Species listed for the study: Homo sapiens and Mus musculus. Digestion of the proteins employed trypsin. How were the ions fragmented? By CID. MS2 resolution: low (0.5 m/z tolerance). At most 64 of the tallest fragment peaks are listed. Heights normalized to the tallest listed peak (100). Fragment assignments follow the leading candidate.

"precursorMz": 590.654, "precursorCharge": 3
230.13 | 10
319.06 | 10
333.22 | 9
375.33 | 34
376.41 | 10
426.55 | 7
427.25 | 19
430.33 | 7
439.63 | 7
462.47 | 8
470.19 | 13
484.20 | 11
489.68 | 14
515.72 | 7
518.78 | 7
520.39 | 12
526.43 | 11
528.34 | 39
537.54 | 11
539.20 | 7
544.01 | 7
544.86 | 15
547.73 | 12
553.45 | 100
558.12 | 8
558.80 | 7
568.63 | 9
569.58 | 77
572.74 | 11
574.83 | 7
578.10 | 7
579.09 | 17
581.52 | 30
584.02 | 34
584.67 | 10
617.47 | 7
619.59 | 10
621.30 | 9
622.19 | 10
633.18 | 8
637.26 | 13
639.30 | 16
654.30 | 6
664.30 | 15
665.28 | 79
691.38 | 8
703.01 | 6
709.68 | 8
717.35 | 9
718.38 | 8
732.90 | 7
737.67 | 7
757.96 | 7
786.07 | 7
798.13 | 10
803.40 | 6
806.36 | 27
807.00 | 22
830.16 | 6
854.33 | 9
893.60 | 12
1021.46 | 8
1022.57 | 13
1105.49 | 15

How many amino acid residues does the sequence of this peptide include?
Number of residues: 13.

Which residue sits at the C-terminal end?
R = arginine.

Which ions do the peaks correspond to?
664.30	y_5
893.60	y_7
1105.49	y_9
553.45	y_9++
622.19	y_10++
528.34	b_3
665.28	b_4
489.68	b_7++
430.33	b_6-H2O++
732.90	b_11-H2O++
584.67	precursor-H2O+++

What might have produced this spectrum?
[+229.1629]-GLQHPDTQQTFIR (strong, 90%)

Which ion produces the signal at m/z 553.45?
That's y_9++ at m/z 553.45, in other words the last 9 residues (PDTQQTFIR), charge 2+.

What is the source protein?
Transmembrane and coiled-coil domain-containing protein 6 (Tmco6, Q8BQX5, Mus musculus), residues 93 to 105.

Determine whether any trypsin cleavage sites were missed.
None.

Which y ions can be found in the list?
y5, y7, y9 and y10.